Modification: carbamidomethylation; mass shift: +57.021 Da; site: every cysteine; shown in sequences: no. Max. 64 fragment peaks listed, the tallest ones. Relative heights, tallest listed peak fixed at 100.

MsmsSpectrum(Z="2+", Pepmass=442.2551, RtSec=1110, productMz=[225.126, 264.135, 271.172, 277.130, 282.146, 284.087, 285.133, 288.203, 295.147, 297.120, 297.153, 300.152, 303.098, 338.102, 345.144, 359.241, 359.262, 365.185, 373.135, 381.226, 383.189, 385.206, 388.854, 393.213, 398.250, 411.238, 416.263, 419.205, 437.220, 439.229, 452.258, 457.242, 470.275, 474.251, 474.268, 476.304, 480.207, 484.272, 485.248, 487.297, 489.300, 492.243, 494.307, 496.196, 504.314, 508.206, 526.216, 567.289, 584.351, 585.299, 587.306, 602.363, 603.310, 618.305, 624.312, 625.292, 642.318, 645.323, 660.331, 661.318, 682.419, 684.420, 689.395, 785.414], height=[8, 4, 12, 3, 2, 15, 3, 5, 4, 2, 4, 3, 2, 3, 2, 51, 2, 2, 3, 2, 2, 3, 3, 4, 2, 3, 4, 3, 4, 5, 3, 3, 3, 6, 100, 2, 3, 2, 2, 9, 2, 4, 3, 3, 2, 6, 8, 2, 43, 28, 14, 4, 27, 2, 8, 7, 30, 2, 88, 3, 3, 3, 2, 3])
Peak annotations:
288.203 y2
416.263 y3
487.297 y4
584.351 y5
300.152 b3
271.172 y2-NH3
398.250 y3-H2O
470.275 y4-NH3
282.146 b3-H2O
Likeliest peptide: EAVPAQLR, probability 90%
Calculated monoisotopic mass: 882.4923 Da
Precursor mass error: +3.8 ppm
Cleavages seen: 4 of 7
Protein: Iron compound ABC transporter, periplasmic iron compound-binding protein, hypothetical (BruAb2_0530, Q578I6)
Location: 104-111
Taxon: Brucella abortus
Measured neutral mass: 882.496 Da

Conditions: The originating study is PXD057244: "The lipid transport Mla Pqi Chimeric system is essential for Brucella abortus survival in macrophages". Species of origin: Brucella abortus. The sample: material: cell lysate; extract: Strep-tag affinity pull-down of MpcA (MagStrep XT beads). Protein digestion was performed with trypsin. The peptides were measured on timsTOF Pro.